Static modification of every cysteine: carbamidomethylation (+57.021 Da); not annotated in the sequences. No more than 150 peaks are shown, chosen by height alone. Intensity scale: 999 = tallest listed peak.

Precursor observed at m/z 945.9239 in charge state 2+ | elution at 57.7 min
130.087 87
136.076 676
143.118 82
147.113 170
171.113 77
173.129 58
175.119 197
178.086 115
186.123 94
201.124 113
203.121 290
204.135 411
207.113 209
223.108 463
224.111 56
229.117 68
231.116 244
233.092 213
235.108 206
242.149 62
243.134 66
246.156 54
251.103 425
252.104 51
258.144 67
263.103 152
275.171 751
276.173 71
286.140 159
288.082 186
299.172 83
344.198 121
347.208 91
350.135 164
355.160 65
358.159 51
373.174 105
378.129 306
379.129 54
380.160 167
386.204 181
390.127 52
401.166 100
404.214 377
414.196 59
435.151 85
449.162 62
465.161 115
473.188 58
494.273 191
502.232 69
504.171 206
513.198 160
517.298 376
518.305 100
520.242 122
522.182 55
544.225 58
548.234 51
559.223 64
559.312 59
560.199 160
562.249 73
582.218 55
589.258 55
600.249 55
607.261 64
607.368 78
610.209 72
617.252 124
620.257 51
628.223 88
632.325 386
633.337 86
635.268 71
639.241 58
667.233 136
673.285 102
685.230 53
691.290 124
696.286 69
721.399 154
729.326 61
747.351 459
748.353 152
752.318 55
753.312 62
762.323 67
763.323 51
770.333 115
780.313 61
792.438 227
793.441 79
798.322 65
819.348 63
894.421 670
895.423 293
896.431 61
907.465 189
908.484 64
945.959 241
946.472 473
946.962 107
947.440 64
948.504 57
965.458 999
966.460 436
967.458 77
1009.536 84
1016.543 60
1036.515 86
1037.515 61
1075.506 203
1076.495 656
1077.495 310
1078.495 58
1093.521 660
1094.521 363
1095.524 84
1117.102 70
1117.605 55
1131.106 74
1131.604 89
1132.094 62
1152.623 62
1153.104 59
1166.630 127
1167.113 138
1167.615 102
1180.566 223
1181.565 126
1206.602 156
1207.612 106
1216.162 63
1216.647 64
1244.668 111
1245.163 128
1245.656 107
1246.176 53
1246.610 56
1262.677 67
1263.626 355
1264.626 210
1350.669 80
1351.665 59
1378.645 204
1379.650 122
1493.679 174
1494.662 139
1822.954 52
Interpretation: YSFDDGLQAFDDLEAGK
Estimated confidence: firm
Precursor error: +0.7 ppm; Explained intensity: 64%; Taxon: Frankia alni
Peak identities: y1 +K at 147.113, y2 +G at 204.135, y3 +A at 275.171, y4 +E at 404.214, y5 +L at 517.298, y6 +D at 632.325, y7 +D at 747.351, y8 +F at 894.421, y9 +A at 965.458, y10 +Q at 1093.521, y11 +L at 1206.602, y12 +G at 1263.626, y13 +D at 1378.645, y14 +D at 1493.679, b2 +YS at 251.103, b4 +FD at 513.198, b5 +D at 628.223, y1-NH3 at 130.087, y2-H2O at 186.123, y3-NH3 at 258.144, y4-H2O at 386.204, y10-H2O at 1075.506, y10-NH3 at 1076.495, b2-H2O at 233.092, b3-H2O at 380.160, b5-H2O at 610.209, b6-H2O at 667.233, b7-H2O at 780.313, a2 at 223.108, int. GL-CO at 143.118, int. GL at 171.113, int. DL-CO at 201.124, int. SF-CO at 207.113, int. DL at 229.117, int. SF at 235.108, int. LQ at 242.149, int. LE at 243.134, int. FD at 263.103, int. DGL at 286.140, int. DDG at 288.082, int. GLQ at 299.172, int. SFD at 350.135, int. DLE at 358.159, int. FDD at 378.129, int. DDGL at 401.166, int. DGLQ at 414.196, int. FDDG at 435.151, int. SFDD at 465.161, int. DDLE at 473.188, Y immonium at 136.076, a2 isotope at 224.111, b2 isotope at 252.104, y3 isotope at 276.173, int. FDD isotope at 379.129, y5 isotope at 518.305, y7 isotope at 748.353, y8 isotope at 895.423, y8 2nd isotope at 896.431, y9 isotope at 966.460, y9 2nd isotope at 967.458, y10-NH3 isotope at 1077.495, y10-NH3 2nd isotope at 1078.495, y10 isotope at 1094.521, y10 2nd isotope at 1095.524, y11 isotope at 1207.612, y12 isotope at 1264.626, y13 isotope at 1379.650

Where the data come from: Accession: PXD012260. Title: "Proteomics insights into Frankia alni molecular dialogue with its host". The analysed material came from Frankia alni ACN14a. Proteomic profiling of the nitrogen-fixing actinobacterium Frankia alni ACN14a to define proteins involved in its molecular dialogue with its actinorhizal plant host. Conditions of this sample: strain: ACN14a. Protease for the digest: trypsin. These spectra were measured on Q Exactive.